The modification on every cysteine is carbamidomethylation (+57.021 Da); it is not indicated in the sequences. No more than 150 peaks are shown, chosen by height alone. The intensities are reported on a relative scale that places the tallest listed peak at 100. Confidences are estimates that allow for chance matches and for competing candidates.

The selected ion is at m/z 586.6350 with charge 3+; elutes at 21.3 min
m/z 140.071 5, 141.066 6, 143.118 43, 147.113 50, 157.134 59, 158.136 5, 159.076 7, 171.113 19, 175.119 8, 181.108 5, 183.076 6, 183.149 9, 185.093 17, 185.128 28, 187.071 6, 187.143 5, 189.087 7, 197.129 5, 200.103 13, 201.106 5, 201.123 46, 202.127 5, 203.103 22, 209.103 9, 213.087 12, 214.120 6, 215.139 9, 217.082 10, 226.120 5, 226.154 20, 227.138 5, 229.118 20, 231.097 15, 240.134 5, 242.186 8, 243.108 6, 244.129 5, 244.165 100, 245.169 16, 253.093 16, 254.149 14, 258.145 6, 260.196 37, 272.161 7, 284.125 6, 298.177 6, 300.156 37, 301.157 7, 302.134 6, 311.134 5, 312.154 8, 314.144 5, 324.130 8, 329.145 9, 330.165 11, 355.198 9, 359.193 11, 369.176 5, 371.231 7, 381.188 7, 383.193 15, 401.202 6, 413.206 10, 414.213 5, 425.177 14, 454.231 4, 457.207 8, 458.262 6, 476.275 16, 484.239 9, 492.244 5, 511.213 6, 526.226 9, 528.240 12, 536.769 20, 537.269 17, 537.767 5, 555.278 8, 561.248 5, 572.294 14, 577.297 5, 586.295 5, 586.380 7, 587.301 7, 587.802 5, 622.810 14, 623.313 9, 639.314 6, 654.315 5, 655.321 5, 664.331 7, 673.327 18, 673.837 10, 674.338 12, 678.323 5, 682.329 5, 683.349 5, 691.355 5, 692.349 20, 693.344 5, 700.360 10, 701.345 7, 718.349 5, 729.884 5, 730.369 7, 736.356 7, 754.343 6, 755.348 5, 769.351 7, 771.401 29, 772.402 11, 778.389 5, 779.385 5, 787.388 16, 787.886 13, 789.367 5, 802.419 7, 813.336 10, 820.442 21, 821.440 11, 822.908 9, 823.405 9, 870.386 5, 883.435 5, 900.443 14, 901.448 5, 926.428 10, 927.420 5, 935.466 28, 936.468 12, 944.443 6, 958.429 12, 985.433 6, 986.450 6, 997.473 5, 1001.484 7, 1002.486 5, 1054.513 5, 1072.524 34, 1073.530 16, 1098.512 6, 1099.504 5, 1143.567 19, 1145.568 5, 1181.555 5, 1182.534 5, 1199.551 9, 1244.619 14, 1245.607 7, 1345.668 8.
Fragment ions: {"147.113": "y1", "260.196": "y2", "476.275": "y4", "692.349": "y6", "820.442": "y7", "935.466": "y8", "1072.524": "y9", "536.769": "y9^2+", "1143.567": "y10", "572.294": "y10^2+", "1244.619": "y11", "622.810": "y11^2+", "1345.668": "y12", "673.327": "y12^2+", "729.884": "y13^2+", "787.388": "y14^2+", "822.908": "y15^2+", "185.128": "b2", "300.156": "b3", "577.297": "b11^2+", "242.186": "y2-18", "371.231": "y3-18", "458.262": "y4-18", "802.419": "y7-18", "1054.513": "y9-18", "664.331": "y12-18^2+", "778.389": "y14-18^2+", "157.134": "a2", "272.161": "a3", "312.154": "internal DLT-18", "324.130": "internal AHD", "330.165": "internal DLT", "381.188": "internal HDK", "401.202": "internal ADLT", "425.177": "internal TAHD", "158.136": "a2 iso1", "301.157": "b3 iso1", "537.269": "y9^2+ iso1", "537.767": "y9^2+ iso2", "623.313": "y11^2+ iso1", "787.886": "y14^2+ iso1", "821.440": "y7 iso1", "823.405": "y15^2+ iso1", "936.468": "y8 iso1", "1073.530": "y9 iso1"}
First choice: LADLTTAHDKSESELK [secure]
Mods: none; Chemical formula: C74H124N20O29; Intensity explained: 40%; Cleavages seen: 14 of 15; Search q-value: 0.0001; Protein: Uncharacterized protein (MMYC01_209311, A0A175VU27); Position in protein: 988-1003; Taxon: Madurella mycetomatis; Observed mass: 1756.883 Da; Stretches of unproven order: S13-E14

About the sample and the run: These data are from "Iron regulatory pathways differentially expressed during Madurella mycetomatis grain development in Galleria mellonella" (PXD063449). Organism of origin: Madurella mycetomatis. Sample conditions: strain: MM55; material: mycelia; treatment: iron limitation; time: 7 days; medium: iron-deplete yeast nitrogen base with glucose and glutamine, pH 6.5; extract: SDS lysate, FASP tryptic digest. Enzyme: trypsin. MS/MS on Q Exactive, fragmentation by HCD.